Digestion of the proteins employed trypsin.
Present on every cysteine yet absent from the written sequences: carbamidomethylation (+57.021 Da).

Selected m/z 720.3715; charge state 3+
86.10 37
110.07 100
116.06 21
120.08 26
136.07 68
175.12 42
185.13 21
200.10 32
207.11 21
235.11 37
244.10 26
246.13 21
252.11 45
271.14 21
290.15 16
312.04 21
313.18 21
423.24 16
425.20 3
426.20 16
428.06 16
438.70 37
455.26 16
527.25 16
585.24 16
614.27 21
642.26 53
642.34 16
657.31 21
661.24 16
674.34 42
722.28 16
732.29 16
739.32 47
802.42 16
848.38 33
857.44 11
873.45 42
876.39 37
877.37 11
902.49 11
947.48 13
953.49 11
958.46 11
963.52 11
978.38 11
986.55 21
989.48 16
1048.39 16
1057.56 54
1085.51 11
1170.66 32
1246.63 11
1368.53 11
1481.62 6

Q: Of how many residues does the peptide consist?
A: Its length is 19 residues.

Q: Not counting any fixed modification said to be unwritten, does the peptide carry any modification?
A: No, none to report.

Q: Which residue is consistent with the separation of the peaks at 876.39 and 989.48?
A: With a residue mass of 113.08, leucine or isoleucine (L/I) matches the gap of 113.09.

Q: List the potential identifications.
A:
1) HNFNEPHILAIAQAIAEDR (prob. 0.99)

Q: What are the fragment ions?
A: imm. L/I at 86.10 | imm. H at 110.07 | y1 at 175.12 | int. LA at 185.13 | b3²⁺ at 200.10 | int. NE at 244.10 | b2 at 252.11 | int. AQA at 271.14 | y2 at 290.15 | b7²⁺ at 438.70 | a5 at 614.27 | b5 at 642.26 | y6-NH3 at 657.31 | y6 at 674.34 | b6-NH3 at 722.28 | b6 at 739.32 | y7 at 802.42 | a7 at 848.38 | y8 at 873.45 | b7 at 876.39 | y9 at 986.55 | b8 at 989.48 | y10 at 1057.56 | b9-NH3 at 1085.51 | y11 at 1170.66

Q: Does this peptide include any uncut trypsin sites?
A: Count: 0.

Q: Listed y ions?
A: y1, y2, y6, y7, y8, y9, y10 and y11.

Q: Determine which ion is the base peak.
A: The m/z 110.07 peak is imm. H, meaning the immonium ion of histidine.